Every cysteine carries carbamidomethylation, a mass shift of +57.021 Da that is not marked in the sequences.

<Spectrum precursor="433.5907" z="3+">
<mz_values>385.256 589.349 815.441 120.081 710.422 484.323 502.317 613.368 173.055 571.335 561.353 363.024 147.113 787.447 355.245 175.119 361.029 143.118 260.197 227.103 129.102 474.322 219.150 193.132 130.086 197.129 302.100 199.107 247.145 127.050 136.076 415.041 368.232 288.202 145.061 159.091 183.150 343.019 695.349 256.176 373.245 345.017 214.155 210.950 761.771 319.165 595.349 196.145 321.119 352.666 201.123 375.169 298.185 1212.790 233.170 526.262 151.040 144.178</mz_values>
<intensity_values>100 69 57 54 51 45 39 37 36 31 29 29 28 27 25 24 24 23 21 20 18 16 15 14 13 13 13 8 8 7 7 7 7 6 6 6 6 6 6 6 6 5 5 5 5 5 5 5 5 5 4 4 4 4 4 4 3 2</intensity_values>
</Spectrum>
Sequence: RVVFSPEVPIR
Match confidence: 99%
Modified residues: none | Elemental formula: C60H99N17O15 | Error: -0.3 ppm | Share of listed intensity explained: 69% | Bonds covered: 9 of 10 | Residues whose order the peaks leave open: R1-V2
Ions assigned: 120.08 [b2-17(2+)]; 175.12 [y1]; 193.13 [y3(2+)]; 197.13 [VP internal]; 199.11 [PE-28 internal]; 219.15 [VF-28 internal]; 227.10 [PE internal]; 247.15 [VF internal]; 256.18 [b2]; 288.20 [y2]; 298.19 [y5-18(2+)]; 355.25 [b3]; 368.23 [y3-17]; 385.26 [y3]; 474.32 [a4]; 484.32 [y4]; 502.32 [b4]; 561.35 [a5]; 571.34 [b5-18]; 589.35 [b5]; 595.35 [y5-18]; 613.37 [y5]; 710.42 [y6]; 787.45 [a7]; 815.44 [b7]

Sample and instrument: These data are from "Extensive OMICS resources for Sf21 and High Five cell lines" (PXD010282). Species listed for the study: Spodoptera frugiperda and Trichoplusia ni. The sample: strain: High Five; material: cells; extract: tryptic peptides, high pH reversed-phase prefractionated; method: MaxQuant Andromeda peak list, HCD FTMS. Proteins were digested with trypsin. Processing: isotope clusters collapsed and converted to charge 1; other peaks left as measured.